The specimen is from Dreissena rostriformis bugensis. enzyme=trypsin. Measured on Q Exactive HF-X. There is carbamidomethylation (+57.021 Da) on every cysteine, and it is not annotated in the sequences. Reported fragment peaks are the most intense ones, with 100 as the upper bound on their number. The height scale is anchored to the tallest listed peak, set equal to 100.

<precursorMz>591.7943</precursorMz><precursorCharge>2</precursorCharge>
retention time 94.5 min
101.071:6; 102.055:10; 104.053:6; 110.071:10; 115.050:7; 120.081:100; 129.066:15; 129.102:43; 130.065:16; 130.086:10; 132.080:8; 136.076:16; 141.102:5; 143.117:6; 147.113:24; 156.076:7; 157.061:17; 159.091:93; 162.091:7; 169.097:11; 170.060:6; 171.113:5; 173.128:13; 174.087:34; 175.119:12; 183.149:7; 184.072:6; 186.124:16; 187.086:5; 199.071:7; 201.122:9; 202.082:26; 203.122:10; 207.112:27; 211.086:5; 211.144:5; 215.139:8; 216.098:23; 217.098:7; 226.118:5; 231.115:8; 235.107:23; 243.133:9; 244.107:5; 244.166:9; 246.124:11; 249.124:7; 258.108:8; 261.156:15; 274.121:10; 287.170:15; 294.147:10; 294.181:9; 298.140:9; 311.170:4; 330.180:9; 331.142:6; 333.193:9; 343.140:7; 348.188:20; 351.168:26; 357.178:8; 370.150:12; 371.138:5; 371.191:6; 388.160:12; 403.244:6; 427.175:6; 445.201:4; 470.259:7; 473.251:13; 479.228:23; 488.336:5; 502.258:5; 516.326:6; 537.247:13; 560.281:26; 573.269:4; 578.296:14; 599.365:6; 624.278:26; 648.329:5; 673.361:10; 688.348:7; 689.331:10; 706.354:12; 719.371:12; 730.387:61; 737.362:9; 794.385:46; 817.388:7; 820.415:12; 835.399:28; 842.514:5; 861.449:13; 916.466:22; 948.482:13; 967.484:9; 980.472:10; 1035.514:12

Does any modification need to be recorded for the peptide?
No modifications to list.

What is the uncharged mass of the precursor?
1181.574 Da [(m/z − 1.00728) × 2].

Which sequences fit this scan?
FSIEQVMSNK (0.99)

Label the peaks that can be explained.
- imm. F, 120.081
- y1-18, 129.102
- b7, 835.399
- a2, 207.112
- y5-18, 560.281
- y1, 147.113
- b2, 235.107
- y4, 479.228
- b3, 348.188
- y2, 261.156
- y5, 578.296
- y8, 948.482
- y6, 706.354
- y9, 1035.514
- y1-17, 130.086
- y6-17, 689.331
- imm. E, 102.055
- b3-18, 330.180
- internal-EQV, 357.178
- b7-18, 817.388
- internal-IEQV, 470.259
- b2-18, 217.098
- y6-18, 688.348
- imm. M, 104.053
- internal-IEQ, 371.191
- imm. Q, 101.071
Likely co-fragmented peptide: NSWGLSWGM[Oxidation]K/2 at m/z 591.27, with b2 202.082, y2 294.147, y3 351.168, b3 388.160, y4 537.247, y5 624.278, y6 737.362, y7 794.385, y8 980.472